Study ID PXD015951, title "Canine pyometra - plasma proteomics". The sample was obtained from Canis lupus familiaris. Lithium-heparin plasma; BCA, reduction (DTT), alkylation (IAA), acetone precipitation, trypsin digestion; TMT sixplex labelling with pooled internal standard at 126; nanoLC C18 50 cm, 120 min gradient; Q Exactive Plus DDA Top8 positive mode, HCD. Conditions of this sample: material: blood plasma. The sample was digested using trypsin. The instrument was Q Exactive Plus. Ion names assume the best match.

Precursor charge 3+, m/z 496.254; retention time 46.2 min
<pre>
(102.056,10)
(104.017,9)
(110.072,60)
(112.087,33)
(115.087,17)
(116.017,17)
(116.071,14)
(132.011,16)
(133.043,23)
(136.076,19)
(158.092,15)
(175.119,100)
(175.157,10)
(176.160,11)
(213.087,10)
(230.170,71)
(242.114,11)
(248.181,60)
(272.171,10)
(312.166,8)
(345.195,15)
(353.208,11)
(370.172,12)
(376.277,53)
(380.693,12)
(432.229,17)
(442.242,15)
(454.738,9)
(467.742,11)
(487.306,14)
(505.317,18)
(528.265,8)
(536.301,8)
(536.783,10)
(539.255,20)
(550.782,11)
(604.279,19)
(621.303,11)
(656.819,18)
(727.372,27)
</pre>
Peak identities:
175.119	y1
727.372	y7
442.242	y8²⁺
528.265	y10²⁺
432.229	b2
604.279	b4
380.693	b5²⁺
550.782	b9²⁺
656.819	b11²⁺
158.092	y1-NH3
370.172	y3-NH3
242.114	int(PSG)
112.087	immonium R-NH3
230.170	intact tag
First choice: [TMT6plex]-SDGDRPSGVPDR (confidence 80%) / something unlisted (confidence 20%)
Precursor neutral mass: 1485.740 Da